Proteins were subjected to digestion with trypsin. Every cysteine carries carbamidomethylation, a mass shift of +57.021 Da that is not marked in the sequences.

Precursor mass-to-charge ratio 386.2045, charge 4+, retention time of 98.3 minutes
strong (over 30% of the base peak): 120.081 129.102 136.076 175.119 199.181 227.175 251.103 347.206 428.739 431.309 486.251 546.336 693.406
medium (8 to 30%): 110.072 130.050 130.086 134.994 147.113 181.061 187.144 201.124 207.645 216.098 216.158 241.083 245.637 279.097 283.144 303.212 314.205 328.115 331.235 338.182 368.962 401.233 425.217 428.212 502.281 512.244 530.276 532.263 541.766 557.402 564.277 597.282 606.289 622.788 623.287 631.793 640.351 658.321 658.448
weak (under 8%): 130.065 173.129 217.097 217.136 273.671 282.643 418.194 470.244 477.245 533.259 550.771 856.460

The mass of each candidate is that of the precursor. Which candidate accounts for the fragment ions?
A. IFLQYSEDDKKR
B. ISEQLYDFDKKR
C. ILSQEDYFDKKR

C, which is ILSQEDYFDKKR. How many b and y ions does each candidate match? 6 for A, 10 for B and 15 for C.

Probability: 0.99
Marked peaks: 120.081 is immonium F, 136.076 is immonium Y, 173.129 is internal LS-28, 175.119 is y1, 199.181 is a2, 201.124 is internal LS, 207.645 is y3-17^2, 216.098 is internal SQ, 216.158 is y3^2, 227.175 is b2, 251.103 is internal DY-28, 273.671 is y4^2, 279.097 is internal DY, 303.212 is y2, 314.205 is b3, 347.206 is y5^2, 428.739 is y6^2, 431.309 is y3, 477.245 is y7-18^2, 486.251 is y7^2, 541.766 is y8-18^2, 546.336 is y4, 550.771 is y8^2, 606.289 is y9-17^2, 658.321 is y10^2, 693.406 is y5, 856.460 is y6